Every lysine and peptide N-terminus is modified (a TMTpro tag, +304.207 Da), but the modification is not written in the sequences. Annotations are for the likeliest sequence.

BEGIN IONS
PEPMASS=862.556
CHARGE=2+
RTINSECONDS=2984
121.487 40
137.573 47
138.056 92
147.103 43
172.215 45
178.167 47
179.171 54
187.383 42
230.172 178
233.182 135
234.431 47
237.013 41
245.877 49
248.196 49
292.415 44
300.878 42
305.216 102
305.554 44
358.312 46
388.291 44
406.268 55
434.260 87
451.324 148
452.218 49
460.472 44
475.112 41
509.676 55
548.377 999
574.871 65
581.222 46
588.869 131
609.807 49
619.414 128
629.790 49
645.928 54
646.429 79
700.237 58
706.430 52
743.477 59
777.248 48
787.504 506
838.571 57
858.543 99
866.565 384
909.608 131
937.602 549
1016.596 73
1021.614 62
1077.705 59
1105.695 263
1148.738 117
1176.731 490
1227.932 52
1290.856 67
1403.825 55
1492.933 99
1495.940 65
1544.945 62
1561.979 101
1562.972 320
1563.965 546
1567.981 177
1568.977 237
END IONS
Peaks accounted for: 548.377 = y_2; 937.602 = b_3; 787.504 = y_5; 1176.731 = b_6; 866.565 = b_2; 1105.695 = b_5; 451.324 = y_1; 909.608 = a_3; 588.869 = b_6++; 619.414 = y_3; 1148.738 = a_6; 305.216 = cleaved tag; 858.543 = y_6; 434.260 = b_1; 646.429 = y_7++ 13C; 1290.856 = y_7; 1077.705 = a_5; 838.571 = a_2; 406.268 = a_1; 645.928 = y_7++
Interpretation: EKAPAAPK
How sure: firm, 98%
Modified residues: only the fixed ones; Elemental formula: C60[13C]21H137N13[15N]6O20; Theoretical neutral mass: 1723.0814 Da; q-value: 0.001

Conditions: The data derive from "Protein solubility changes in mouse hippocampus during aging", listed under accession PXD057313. The sample originates from Mus musculus. The sample: run type: fraction series; material: hippocampus; fraction: 6. The protease here was trypsin. Tandem mass spectra were obtained on Orbitrap Exploris 480 by means of HCD fragmentation.